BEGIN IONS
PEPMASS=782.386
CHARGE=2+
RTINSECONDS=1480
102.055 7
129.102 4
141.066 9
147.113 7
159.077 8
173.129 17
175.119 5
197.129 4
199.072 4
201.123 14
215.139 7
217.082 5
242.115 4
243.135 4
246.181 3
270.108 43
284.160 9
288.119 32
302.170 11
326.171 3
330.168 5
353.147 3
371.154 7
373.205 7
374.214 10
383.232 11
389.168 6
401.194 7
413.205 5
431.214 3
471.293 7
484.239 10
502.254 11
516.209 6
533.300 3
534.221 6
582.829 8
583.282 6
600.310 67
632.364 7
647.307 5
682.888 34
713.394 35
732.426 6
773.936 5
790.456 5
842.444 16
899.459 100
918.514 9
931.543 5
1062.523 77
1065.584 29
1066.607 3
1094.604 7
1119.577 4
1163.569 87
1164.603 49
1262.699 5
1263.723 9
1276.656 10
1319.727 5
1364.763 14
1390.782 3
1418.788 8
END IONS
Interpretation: ASEITYGELPEAQR
Posterior probability: 99%
Other contenders: none close
PTMs: none
Chemical formula: C67H106N18O25
Cleavages seen: 10 of 13
Protein: Chaperone protein ClpB (clpB, B2UQD4)
Location: 497-510
Taxon: Akkermansia muciniphila
Neutral mass: 1562.757 Da
Labelled peaks:
102.055 → imm E
141.066 → b2-H2O
159.077 → b2
175.119 → y1
197.129 → internal-IT-H2O
199.072 → internal-SE-H2O
215.139 → internal-IT
217.082 → internal-SE
243.135 → internal-EI
270.108 → b3-H2O
288.119 → b3
330.168 → internal-SEI
374.214 → y3
413.205 → y7-NH3 2+
431.214 → internal-SEIT
484.239 → b5-H2O
502.254 → b5
583.282 → y5-NH3
600.310 → y5
647.307 → b6-H2O
713.394 → y6
842.444 → y7
899.459 → y8
1062.523 → y9
1163.569 → y10
1276.656 → y11
Further peaks fit a co-eluting peptide: TVTVVFQRYPAGVK/2 at m/z 782.95, with y1 147.113, b2 201.123, y2 246.181, b3 302.170, y5 471.293, y7 790.456, y8 918.514, b8 931.543, y9 1065.584, b9 1094.604, y11 1263.723, y12 1364.763, b13 1418.788

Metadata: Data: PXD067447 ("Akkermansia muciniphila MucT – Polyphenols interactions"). The sample was sourced from Akkermansia muciniphila ATCC BAA-835. Digested with trypsin. Instrument and fragmentation method: Orbitrap Exploris 480, HCD.